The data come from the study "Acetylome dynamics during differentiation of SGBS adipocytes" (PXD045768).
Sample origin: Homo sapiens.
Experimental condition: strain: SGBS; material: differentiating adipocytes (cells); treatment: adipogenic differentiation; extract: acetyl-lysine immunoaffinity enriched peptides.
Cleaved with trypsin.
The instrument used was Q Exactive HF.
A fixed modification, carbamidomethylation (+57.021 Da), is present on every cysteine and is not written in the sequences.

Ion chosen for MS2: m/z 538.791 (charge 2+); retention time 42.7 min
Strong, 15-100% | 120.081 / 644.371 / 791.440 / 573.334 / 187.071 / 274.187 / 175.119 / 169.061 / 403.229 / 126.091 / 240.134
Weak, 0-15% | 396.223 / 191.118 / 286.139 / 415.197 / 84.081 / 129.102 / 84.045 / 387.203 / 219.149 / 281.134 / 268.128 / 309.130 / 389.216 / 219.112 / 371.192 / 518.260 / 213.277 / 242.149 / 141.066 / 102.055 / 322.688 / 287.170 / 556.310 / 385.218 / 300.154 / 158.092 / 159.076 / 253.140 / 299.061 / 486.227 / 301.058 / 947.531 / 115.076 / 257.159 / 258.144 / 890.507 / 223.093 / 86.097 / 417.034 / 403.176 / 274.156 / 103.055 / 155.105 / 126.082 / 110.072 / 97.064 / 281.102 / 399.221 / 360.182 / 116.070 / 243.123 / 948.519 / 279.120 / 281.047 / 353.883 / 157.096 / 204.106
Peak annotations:
120.081	immonium F
644.371	y5
791.440	y6
573.334	y4
187.071	b2
274.187	y2
175.119	y1
169.061	b2-H2O
403.229	y3
126.091	immonium K(ac)-NH3
396.223	y6 2+
191.118	internal FA-CO
286.139	b3
415.197	b4-H2O
129.102	internal GV-CO
84.045	immonium E-H2O
268.128	b3-H2O
389.216	internal FAK[Acetyl]
219.112	internal FA
371.192	internal AK[Acetyl]E
518.260	internal FAK[Acetyl]E
242.149	internal AK[Acetyl]
102.055	a1
322.688	y5 2+
287.170	y4 2+
556.310	y4-NH3
385.218	y3-H2O
300.154	internal K[Acetyl]E
158.092	y1-NH3
159.076	a2
947.531	y8
257.159	y2-NH3
258.144	a3
890.507	y7
399.221	internal K[Acetyl]EV
157.096	internal GV
Match: EGVFAK[Acetyl]EVR
Estimated confidence: 0.99
Elemental formula: C48H77N13O15
Matched intensity: 85%
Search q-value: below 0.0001
Species: Homo sapiens
Neutral mass: 1075.567 Da
Stretches of unproven order: none